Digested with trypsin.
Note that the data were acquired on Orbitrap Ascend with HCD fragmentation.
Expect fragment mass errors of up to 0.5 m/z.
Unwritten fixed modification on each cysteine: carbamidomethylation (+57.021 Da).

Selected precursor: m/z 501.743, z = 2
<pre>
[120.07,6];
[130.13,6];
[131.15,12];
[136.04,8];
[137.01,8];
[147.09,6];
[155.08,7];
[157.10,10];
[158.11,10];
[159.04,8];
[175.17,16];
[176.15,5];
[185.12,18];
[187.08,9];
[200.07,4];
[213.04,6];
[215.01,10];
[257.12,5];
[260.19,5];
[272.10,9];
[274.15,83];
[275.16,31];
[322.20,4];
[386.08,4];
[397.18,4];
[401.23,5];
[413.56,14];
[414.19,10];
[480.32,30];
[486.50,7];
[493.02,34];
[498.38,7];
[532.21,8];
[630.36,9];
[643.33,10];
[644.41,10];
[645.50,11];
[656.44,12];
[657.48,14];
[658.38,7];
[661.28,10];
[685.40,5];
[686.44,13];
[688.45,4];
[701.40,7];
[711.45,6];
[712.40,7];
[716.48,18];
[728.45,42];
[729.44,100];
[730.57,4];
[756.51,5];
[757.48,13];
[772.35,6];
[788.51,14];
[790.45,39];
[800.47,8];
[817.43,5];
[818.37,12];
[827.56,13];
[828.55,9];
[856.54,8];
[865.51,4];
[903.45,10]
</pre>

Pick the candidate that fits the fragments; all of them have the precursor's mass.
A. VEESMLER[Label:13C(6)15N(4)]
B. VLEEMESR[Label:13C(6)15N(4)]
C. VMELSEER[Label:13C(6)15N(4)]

Best fit: B
The number of matched b and y ions is 4 for A, 9 for B and 6 for C.

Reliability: 0.99
Labelled peaks: y6 (790.45) | prec-H2O 2+ (493.02) | y1 (185.12) | b7 (818.37) | y5 (661.28) | y7 (903.45) | y5-H2O (643.33) | y2 (272.10) | y4 (532.21) | b7-H2O (800.47) | y6-H2O (772.35) | b2 (213.04) | y3 (401.23)